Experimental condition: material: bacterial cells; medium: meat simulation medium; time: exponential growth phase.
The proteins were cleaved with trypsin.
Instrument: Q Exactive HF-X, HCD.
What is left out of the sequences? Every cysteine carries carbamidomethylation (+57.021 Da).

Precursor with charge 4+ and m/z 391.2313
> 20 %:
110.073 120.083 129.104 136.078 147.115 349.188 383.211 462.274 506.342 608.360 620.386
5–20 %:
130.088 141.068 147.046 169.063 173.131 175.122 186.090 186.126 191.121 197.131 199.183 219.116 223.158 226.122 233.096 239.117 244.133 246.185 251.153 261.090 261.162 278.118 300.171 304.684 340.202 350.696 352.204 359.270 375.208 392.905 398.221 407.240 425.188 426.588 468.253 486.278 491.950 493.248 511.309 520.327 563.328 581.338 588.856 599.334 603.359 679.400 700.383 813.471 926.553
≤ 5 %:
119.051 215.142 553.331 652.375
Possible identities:
1) ANVTHLILTHISSR (99%)
Modifications: none; Molecular formula: C68H116N22O20; Theoretical neutral mass: 1560.8736 Da; Mass error: +14.4 ppm; Matched intensity: 26%; Backbone bonds with an ion: 11 of 13; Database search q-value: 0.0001; Source protein: Ribonuclease Z (rnz, A0A1D2LRT5); Neutral mass: 1560.896 Da; Residues whose order the peaks leave open: A1-N2
Matched peaks: 110.073 immonium H; 462.274 y4; 349.188 y3; 392.905 y10(3+); 300.171 y5(2+); 426.588 y11(3+); 186.090 b2; 599.334 y5; 700.383 y6; 520.327 y9(2+); 407.240 y7(2+); 169.063 b2-NH3; 588.856 y10(2+); 813.471 y7; 350.696 y6(2+); 352.204 internal THL; 175.122 y1; 926.553 y8